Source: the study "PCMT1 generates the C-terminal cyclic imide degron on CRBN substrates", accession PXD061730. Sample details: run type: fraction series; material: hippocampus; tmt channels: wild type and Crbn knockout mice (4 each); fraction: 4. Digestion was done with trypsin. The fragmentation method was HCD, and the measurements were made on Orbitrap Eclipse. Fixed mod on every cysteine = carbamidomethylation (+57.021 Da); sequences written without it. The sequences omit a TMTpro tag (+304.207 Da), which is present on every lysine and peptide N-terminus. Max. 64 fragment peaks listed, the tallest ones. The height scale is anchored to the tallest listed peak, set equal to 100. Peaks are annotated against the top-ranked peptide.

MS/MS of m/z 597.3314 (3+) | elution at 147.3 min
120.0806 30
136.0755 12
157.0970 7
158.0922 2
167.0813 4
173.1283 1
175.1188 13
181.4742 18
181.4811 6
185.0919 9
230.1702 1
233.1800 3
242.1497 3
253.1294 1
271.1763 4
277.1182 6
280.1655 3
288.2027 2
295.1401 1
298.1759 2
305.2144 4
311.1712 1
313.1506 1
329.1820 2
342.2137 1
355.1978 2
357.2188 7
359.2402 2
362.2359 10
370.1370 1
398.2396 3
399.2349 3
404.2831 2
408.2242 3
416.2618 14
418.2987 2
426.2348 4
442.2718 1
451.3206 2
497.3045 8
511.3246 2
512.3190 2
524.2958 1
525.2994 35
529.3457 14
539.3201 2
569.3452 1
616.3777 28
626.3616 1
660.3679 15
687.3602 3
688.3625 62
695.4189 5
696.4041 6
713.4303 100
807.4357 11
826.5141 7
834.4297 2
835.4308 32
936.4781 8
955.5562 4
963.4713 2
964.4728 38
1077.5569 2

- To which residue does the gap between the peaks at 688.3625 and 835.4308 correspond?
  Observed difference: 147.0683. Matching residue: phenylalanine (F). Residue mass: 147.0684.

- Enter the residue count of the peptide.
  Its length is 13 residues.

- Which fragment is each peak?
  175.1188 y1+ +R
288.2027 y2+ +I
359.2402 y3+ +A
416.2618 y4+ +G
529.3457 y5+ +I
616.3777 y6+ +S
713.4303 y7+ +P
357.2188 y7++
826.5141 y8+ +I
955.5562 y9+ +E
362.2359 b1+ +G
525.2994 b2+ +Y
688.3625 b3+ +Y
835.4308 b4+ +F
964.4728 b5+ +E
1077.5569 b6+ +I
158.0922 y1-NH3+
271.1763 y2-NH3+
342.2137 y3-NH3+
399.2349 y4-NH3+
512.3190 y5-NH3+
695.4189 y7-H2O+
696.4041 y7-NH3+
497.3045 a2+
660.3679 a3+
807.4357 a4+
936.4781 a5+
157.0970 int PS-CO
167.0813 int PS-H2O
185.0919 int PS
242.1497 int IGA
277.1182 int FE
280.1655 int IPS-H2O
298.1759 int IPS
329.1820 int SIGA
355.1978 int PSIG
426.2348 int PSIGA
539.3201 int PSIGAI
120.0806 Imm-F
136.0755 Imm-Y
305.2144 cleaved tag

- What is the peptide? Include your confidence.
  - GYYFEIPSIGAIR (99%)

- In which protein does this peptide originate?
  Voltage-dependent calcium channel subunit alpha-2/delta-2 (CACNA2D2, Q9NY47, Homo sapiens), residues 447 to 459; the same sequence is also encoded elsewhere (other genes: 1).

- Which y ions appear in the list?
  y1, y2, y3, y4, y5, y6, y7, y8 and y9.